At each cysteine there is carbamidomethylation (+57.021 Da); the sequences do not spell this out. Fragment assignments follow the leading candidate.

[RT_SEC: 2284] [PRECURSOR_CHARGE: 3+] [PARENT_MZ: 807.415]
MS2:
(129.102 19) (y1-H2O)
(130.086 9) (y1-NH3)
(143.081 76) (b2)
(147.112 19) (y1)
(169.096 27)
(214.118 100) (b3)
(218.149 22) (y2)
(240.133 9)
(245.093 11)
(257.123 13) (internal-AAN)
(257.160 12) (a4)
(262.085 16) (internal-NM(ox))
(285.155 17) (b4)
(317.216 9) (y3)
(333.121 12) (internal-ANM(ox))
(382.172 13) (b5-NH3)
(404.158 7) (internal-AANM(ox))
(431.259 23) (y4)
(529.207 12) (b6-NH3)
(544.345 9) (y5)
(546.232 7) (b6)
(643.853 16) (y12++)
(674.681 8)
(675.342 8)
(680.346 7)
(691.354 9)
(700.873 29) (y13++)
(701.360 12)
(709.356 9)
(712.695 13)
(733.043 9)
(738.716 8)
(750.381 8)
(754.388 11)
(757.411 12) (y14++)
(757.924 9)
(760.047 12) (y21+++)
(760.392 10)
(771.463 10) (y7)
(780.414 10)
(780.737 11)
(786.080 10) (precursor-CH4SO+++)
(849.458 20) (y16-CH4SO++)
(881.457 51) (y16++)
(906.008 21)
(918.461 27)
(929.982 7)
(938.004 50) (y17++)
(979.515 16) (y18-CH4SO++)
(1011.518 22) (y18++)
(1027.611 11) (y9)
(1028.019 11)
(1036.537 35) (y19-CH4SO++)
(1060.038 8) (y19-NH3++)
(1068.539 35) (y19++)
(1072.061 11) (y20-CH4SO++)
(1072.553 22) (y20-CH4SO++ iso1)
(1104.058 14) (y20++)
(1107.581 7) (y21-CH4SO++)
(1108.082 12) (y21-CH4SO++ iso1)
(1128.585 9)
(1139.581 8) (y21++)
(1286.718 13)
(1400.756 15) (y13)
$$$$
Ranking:
1. AAAANM(ox)LM(ox)TLNSGDKQNLLNVAK | secure
Calculated mass: 2419.2199 Da; Share of listed intensity explained: 75%; Cleavages seen: 16 of 22; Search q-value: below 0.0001; Taxon: Caenorhabditis elegans; Neutral mass: 2419.223 Da

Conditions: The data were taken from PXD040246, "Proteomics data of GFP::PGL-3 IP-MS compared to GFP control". Derived from Caenorhabditis elegans. The sample: material: embryos; treatment: heat stress (26 °C); extract: GFP-Trap immunoprecipitation. Digestion was done with trypsin. Fragmentation was carried out by HCD, with Orbitrap Exploris 480 as the instrument.